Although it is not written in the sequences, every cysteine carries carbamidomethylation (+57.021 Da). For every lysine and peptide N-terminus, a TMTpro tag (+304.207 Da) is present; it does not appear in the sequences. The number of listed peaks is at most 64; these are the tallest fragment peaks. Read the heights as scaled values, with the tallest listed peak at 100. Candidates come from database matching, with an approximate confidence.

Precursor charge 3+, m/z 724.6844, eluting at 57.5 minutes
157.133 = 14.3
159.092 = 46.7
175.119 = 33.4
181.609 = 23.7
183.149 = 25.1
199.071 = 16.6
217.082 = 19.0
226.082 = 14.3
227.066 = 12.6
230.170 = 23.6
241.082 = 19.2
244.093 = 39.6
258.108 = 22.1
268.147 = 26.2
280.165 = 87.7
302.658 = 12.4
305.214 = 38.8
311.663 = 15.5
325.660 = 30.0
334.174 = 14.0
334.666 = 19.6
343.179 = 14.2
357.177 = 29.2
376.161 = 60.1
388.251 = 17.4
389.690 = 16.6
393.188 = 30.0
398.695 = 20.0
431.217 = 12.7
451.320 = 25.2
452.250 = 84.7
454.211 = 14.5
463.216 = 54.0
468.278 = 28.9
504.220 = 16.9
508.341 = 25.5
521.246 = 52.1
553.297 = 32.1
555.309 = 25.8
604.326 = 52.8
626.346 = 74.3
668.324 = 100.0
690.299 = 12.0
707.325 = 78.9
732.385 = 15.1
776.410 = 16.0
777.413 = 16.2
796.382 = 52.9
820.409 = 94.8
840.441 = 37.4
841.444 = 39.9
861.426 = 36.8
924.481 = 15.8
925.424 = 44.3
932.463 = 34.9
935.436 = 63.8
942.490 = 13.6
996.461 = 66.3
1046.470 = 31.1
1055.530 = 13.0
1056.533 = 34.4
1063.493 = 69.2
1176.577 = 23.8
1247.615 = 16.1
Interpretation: M(+15.99)TDQEAIQDLWQW(+31.99)R
Match probability: 0.90
Modifications: oxidation on M1 and dioxidation on W13
Formula: C88[13C]7H143N23[15N]2O31S
Monoisotopic mass: 2171.0278 Da
Precursor error: +1.6 ppm
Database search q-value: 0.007
Protein match: Nucleophosmin (NPM1, P06748)
Location: 278-291
Neutral mass: 2171.031 Da
Fragment assignments: {"159.092": "immonium W", "175.119": "y1", "199.071": "TD-H2O internal", "217.082": "TD internal", "244.093": "DQ internal", "258.108": "QE internal", "305.214": "whole tag", "357.177": "IQD internal", "376.161": "y2-NH3", "393.188": "y2", "452.250": "b1", "504.220": "y3-NH3", "521.246": "y3", "553.297": "b2", "604.326": "b3-CH4SO", "668.324": "b3", "690.299": "y4-NH3", "707.325": "y4", "732.385": "b4-CH4SO", "796.382": "b4", "820.409": "y5", "861.426": "b5-CH4SO", "925.424": "b5", "932.463": "b6-CH4SO", "935.436": "y6", "996.461": "b6", "1046.470": "y7-NH3", "1063.493": "y7", "1176.577": "y8", "1247.615": "y9"}

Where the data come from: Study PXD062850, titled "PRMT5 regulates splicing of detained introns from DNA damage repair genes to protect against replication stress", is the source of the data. Sample source (organism): Homo sapiens. Experimental condition: material: Merkel cell carcinoma cells. Protein cleavage by trypsin. Mass spectrometer: Orbitrap Eclipse. Fragmentation method: HCD.